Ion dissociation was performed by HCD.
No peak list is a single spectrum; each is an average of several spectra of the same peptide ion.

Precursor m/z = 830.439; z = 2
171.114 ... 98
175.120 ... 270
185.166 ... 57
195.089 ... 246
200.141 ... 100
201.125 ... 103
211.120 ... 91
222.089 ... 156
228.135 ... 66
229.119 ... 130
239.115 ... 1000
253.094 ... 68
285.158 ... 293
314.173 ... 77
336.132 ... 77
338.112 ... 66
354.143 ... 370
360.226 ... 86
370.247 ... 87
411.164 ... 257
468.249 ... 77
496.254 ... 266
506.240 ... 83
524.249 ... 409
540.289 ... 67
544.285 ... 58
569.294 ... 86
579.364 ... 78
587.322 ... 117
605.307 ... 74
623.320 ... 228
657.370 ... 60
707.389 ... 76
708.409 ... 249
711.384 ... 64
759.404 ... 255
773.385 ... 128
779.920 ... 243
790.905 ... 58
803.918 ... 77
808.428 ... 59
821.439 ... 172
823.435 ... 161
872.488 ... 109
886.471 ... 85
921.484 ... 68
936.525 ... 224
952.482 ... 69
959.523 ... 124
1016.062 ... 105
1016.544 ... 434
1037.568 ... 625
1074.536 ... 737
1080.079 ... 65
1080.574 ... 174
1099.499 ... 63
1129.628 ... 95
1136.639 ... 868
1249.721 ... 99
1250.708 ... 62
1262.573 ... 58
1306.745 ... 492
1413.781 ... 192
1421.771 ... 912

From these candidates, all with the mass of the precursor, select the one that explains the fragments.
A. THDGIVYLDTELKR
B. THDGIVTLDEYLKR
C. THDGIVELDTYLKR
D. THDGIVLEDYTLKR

B, peptide THDGIVTLDEYLKR. Matched b and y ions: 13 for A, 18 for B, 14 for C and 13 for D.

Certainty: confident
Peak identities:
- 171.114: int GI
- 175.120: y1
- 201.125: int VT
- 211.120: a2
- 229.119: int LD
- 239.115: b2
- 253.094: int HD
- 336.132: b3-H2O
- 354.143: b3
- 411.164: b4
- 496.254: a5
- 506.240: b5-H2O
- 524.249: b5
- 579.364: y4
- 605.307: b6-H2O
- 623.320: b6
- 708.409: y5
- 711.384: y12++
- 779.920: y13++
- 821.439: precursor-H2O++
- 823.435: y6
- 936.525: y7
- 952.482: b9
- 1037.568: y8
- 1136.639: y9
- 1249.721: y10
- 1250.708: y10 M+1
- 1306.745: y11
- 1421.771: y12